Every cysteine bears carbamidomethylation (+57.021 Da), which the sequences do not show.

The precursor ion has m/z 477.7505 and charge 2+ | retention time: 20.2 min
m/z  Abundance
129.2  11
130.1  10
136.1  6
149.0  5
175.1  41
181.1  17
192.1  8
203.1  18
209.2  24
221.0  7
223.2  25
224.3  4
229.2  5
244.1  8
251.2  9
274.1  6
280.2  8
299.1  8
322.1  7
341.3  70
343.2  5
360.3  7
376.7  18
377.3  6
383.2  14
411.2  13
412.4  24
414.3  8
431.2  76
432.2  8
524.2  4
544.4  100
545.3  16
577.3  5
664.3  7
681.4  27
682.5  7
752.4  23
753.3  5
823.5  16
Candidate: MAAHIANAR (99%)
Modified residues: none | Monoisotopic mass: 953.4865 Da | Error: -0.1 ppm | Bonds covered: 6 of 8 | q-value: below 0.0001 | Taxon: Mycolicibacterium smegmatis | Residues the ladder does not order: N7-R9
Interpreted peaks: 360.3 y3 | 431.2 y4 | 544.4 y5 | 681.4 y6 | 341.3 y6^2+ | 752.4 y7 | 376.7 y7^2+ | 823.5 y8 | 412.4 y8^2+ | 203.1 b2 | 274.1 b3 | 411.2 b4 | 524.2 b5 | 229.2 y2-NH3 | 343.2 y3-NH3 | 414.3 y4-NH3 | 664.3 y6-NH3 | 577.3 b6-H2O | 383.2 a4 | 175.1 y1 or a2 | 432.2 y4 iso1 | 545.3 y5 iso1 | 682.5 y6 iso1 | 753.3 y7 iso1

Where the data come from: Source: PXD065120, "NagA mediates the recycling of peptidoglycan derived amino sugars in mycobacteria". Species sampled: Mycolicibacterium smegmatis. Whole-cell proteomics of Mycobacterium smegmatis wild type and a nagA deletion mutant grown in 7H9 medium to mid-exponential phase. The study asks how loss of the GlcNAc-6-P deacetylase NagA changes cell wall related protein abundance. Experimental condition: material: whole cells; medium: Middlebrook 7H9; time: mid-exponential phase (OD600 0.8); genotype: nagA deletion mutant. Proteins were cut into peptides with trypsin. Instrument used: Orbitrap Fusion. The fragment scans are low resolution (about ±0.5 m/z).